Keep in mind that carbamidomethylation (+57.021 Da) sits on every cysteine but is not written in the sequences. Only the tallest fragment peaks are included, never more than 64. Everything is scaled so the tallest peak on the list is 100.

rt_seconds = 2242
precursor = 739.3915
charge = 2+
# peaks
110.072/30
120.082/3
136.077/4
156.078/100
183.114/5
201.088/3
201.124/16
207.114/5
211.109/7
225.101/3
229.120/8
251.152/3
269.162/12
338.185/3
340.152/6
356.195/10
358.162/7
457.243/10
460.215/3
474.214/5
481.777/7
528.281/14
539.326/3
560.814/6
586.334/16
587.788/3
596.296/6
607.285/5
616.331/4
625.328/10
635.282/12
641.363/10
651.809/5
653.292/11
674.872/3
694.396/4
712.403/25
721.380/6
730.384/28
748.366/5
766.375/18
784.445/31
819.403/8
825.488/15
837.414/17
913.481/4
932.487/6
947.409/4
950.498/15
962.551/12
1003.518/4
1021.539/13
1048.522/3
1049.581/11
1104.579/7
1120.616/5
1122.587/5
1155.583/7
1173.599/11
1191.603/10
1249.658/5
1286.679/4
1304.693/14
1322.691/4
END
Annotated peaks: y(1) +H (156.078); y(2) +I (269.162); y(3) +S (356.195); y(4) +T (457.243); y(5) +A (528.281); y(6) +L (641.363); y(7) +A (712.403); y(8) +L (825.488); y(9) +H (962.551); y(9)(2+) (481.777); y(10) +S (1049.581); y(11) +A (1120.616); y(11)(2+) (560.814); y(12) +E (1249.658); y(12)(2+) (625.328); y(13)(2+) +V (674.872); b(2) +EV (229.120); b(3) +E (358.162); b(6) +ASH (653.292); b(7) +L (766.375); b(8) +A (837.414); b(9) +L (950.498); b(10) +A (1021.539); b(11) +T (1122.587); b(13) +SI (1322.691); y(2)-H2O (251.152); y(3)-H2O (338.185); y(7)-H2O (694.396); y(12)-H2O(2+) (616.331); b(2)-H2O (211.109); b(3)-H2O (340.152); b(6)-H2O (635.282); b(7)-H2O (748.366); b(8)-H2O (819.403); b(9)-H2O (932.487); b(10)-H2O (1003.518); b(11)-H2O (1104.579); b(12)-H2O (1191.603); b(13)-H2O (1304.693); a(2) (201.124); parent-H2O(2+) (730.384); internal-EA (201.088); internal-SH (225.101); imm(H) (110.072)
Best match: EVEASHLALATSIH
Estimated confidence: very strong
Alternatives: none found
Chemical formula: C64H104N18O22; Mass error: +7.6 ppm; Matched intensity: 80%; Source protein: TNF receptor-associated factor 1 (TRAF1, Q13077); Residues: 207-220; Protein's organism: Homo sapiens; Observed mass: 1476.768 Da; Order not shown by the fragments: none

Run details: The specimen is from Homo sapiens. Dissociation method: HCD.